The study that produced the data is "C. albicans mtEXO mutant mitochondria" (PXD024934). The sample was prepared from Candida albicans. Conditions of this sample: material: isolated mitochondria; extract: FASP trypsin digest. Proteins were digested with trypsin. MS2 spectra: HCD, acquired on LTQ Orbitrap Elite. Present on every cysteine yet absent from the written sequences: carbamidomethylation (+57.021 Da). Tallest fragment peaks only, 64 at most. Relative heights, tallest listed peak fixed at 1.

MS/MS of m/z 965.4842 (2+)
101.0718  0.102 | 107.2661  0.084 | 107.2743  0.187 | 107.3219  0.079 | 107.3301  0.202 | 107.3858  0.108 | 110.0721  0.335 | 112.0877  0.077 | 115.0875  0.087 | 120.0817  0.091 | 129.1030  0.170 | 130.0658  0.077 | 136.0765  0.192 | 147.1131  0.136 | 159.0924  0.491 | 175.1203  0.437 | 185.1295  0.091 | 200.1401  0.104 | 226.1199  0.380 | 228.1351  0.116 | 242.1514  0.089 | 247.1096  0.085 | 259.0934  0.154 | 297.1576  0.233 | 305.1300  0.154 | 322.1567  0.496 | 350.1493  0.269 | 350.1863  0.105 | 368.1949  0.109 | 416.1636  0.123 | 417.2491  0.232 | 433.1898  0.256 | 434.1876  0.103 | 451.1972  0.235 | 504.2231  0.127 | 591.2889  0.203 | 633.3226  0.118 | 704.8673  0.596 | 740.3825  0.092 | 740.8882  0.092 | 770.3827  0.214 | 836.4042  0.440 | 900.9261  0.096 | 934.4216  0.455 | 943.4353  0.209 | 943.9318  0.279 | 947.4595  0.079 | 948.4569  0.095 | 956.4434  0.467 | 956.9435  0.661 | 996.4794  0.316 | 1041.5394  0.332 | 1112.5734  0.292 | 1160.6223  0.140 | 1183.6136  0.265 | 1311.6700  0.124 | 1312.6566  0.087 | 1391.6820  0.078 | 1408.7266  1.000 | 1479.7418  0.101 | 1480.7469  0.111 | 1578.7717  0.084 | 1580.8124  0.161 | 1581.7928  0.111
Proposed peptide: WYTAPQAAGTIHTDLER - 0.99
Modifications: none; Calculated mass: 1928.9381 Da; Cleavages seen: 11 of 16; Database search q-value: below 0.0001; Source protein: Obg-like ATPase 1 (YBN5, A0A1D8PDE8); Position in protein: 327-343
Peak annotations: {"y13": 1408.7266, "y13^2": 704.8673, "a2": 322.1567, "imm. W": 159.0924, "y1": 175.1203, "internal PQ": 226.1199, "imm. H": 110.0721, "y9": 1041.5394, "y10": 1112.5734, "b2": 350.1493, "y11": 1183.6136, "b3-H2O": 433.1898, "b3": 451.1972, "internal APQ": 297.1576, "y3": 417.2491, "y6": 770.3827, "imm. Y": 136.0765, "y15": 1580.8124, "b4-H2O": 504.2231, "y12": 1311.6700, "y5": 633.3226, "internal APQA": 368.1949, "imm. Q": 101.0718, "y14^2 isotope": 740.8882, "y14^2": 740.3825, "y13-NH3": 1391.6820, "imm. R-NH3": 112.0877}